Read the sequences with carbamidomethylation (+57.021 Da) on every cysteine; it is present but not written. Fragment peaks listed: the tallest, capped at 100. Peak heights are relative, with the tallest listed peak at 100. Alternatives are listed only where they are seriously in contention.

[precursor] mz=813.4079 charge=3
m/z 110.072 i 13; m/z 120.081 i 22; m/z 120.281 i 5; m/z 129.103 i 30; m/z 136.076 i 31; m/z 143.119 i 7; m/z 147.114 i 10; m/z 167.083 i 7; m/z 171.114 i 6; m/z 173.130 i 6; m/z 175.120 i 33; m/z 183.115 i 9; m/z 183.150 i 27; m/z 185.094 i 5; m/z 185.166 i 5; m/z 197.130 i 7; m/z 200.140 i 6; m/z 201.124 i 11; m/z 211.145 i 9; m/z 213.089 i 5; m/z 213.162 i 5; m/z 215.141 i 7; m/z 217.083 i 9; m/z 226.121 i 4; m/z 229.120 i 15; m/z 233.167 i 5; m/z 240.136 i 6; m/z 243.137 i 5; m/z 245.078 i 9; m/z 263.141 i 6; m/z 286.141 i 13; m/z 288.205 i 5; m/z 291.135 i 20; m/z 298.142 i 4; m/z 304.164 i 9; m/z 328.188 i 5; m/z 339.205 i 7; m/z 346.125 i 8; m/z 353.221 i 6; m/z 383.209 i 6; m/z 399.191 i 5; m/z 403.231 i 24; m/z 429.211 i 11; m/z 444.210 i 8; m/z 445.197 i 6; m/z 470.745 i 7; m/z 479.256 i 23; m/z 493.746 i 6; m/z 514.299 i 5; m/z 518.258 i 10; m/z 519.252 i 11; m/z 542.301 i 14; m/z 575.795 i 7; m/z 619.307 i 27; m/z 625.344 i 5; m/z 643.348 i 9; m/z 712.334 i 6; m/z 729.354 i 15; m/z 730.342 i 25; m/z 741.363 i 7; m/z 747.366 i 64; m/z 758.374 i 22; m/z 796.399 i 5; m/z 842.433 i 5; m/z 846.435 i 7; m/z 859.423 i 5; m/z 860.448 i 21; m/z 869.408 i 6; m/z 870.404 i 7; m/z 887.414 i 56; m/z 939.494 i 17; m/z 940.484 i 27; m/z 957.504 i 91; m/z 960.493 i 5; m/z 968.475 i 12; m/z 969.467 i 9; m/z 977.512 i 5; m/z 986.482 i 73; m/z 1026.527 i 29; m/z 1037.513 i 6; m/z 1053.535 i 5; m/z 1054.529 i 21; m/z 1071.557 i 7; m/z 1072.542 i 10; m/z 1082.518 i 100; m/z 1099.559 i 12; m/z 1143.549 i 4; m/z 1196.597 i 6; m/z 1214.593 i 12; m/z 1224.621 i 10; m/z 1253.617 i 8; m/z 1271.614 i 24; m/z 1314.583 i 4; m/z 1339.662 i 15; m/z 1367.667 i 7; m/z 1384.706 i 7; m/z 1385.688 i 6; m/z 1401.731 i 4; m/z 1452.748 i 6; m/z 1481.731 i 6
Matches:
#1 KANDITDEVLDGLN[-17.0265]PIQTDVER (70%)
Fragment annotation: 175.120 is y1 +R; 304.164 is y2 +E; 403.231 is y3 +V; 518.258 is y4 +D; 619.307 is y5 +T; 747.366 is y6 +Q; 860.448 is y7 +I; 957.504 is y8 +P; 479.256 is y8^2; 1054.529 is y9 +N[-17.0265]; 1224.621 is y11 +GL; 1339.662 is y12 +D; 1452.748 is y13 +L; 200.140 is b2 +KA; 429.211 is b4 +ND; 542.301 is b5 +I; 643.348 is b6 +T; 758.374 is b7 +D; 887.414 is b8 +E; 444.210 is b8^2; 986.482 is b9 +V; 493.746 is b9^2; 1099.559 is b10 +L; 1214.593 is b11 +D; 1271.614 is b12 +G; 1384.706 is b13 +L; 1481.731 is b14 +N[-17.0265]; 741.363 is b14^2; 846.435 is b16^2 +PI; 729.354 is y6-H2O; 730.342 is y6-NH3; 842.433 is y7-H2O; 939.494 is y8-H2O; 940.484 is y8-NH3; 470.745 is y8-NH3^2; 519.252 is y9-NH3^2; 575.795 is y10-NH3^2; 183.115 is b2-NH3; 263.141 is b5-NH3^2; 869.408 is b8-H2O; 968.475 is b9-H2O; 969.467 is b9-NH3; 1196.597 is b11-H2O; 1253.617 is b12-H2O; 1367.667 is b13-NH3; 514.299 is a5; 859.423 is a8; 143.119 is int GL-CO; 171.114 is int GL; 183.150 is int PI-CO; 185.166 is int VL-CO; 197.130 is int IT-H2O; 201.124 is int DI-CO; 211.145 is int PI; 213.162 is int VL; 215.141 is int IT; 217.083 is int TD; 229.120 is int DI; 245.078 is int DE; 286.141 is int LDG; 328.188 is int VLD; 339.205 is int PIQ; 346.125 is int TDE; 445.197 is int DITD

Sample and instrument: The sample was sourced from Homo sapiens. Conditions of this sample: material: integrin adhesion complexes from keratinocytes; time: 72 h culture; extract: DTBP-crosslinked integrin adhesion complex isolation, in-gel trypsin digestion. Proteins were subjected to digestion with trypsin. The data come from Q Exactive HF.